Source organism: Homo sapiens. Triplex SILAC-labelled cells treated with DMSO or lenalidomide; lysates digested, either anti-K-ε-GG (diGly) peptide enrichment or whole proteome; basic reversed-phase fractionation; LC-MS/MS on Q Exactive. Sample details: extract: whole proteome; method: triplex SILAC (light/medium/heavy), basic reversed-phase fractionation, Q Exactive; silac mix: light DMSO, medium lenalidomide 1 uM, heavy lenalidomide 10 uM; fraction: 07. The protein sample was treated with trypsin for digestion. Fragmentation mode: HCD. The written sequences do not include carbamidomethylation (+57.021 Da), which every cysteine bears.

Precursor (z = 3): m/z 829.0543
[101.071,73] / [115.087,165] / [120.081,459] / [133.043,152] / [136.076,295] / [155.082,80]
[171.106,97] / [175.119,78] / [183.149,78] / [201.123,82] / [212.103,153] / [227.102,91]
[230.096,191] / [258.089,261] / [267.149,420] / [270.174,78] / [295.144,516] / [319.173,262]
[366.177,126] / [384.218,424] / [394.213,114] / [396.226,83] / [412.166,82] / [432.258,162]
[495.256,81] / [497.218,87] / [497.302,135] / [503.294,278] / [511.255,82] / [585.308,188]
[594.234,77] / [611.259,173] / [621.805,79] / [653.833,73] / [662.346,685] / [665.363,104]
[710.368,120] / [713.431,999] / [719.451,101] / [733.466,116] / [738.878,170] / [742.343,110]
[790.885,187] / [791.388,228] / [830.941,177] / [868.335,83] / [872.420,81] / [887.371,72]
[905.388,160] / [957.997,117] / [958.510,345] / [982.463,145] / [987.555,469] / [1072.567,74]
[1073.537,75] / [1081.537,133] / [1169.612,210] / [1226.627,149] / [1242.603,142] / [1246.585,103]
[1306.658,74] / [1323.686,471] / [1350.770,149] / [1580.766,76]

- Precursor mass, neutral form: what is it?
  Neutral mass = 3 × (m/z − 1.00728) = 2484.141 Da.

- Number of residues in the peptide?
  22 residues.

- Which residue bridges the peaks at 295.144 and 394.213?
  Taking the difference yields 99.069, in agreement with valine (V), residue mass 99.068.

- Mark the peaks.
  175.119 y1 +R; 319.173 y3 +GS; 432.258 y4 +L; 503.294 y5 +A; 713.431 y7 +PI; 958.510 y9 +MN; 1072.567 y10 +N; 1169.612 y11 +P; 585.308 y11^2+; 1226.627 y12 +G; 1323.686 y13 +P; 662.346 y13^2+; 1580.766 y15 +PC; 790.885 y15^2+; 872.420 y16^2+ +Y; 295.144 b2 +FF; 394.213 b3 +V; 495.256 b4 +T; 905.388 b7 +SCY; 1306.658 y13-NH3; 653.833 y13-NH3^2+; 887.371 b7-H2O; 267.149 a2; 155.082 internal PG; 201.123 internal VT; 212.103 internal PN; 230.096 internal PC-CO; 258.089 internal PC; 366.177 internal PGPN; 396.226 internal NPIA; 412.166 internal PCPG; 497.218 internal PGPNM; 611.259 internal PGPNMN; 120.081 imm F; 133.043 imm C(cam); 136.076 imm Y; 791.388 y15^2+ 13C

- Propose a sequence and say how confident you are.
  FFVTSCYPCPGPNMNPIALGSR 0.99

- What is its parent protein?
  BCAS3 microtubule associated cell migration factor (BCAS3, Q9H6U6), residues 217 to 238.

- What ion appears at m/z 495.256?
  At m/z 495.256 the ion is b4, which denotes the first 4 residues (FFVT), charge 1+.

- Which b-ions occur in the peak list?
  b2, b3, b4 and b7.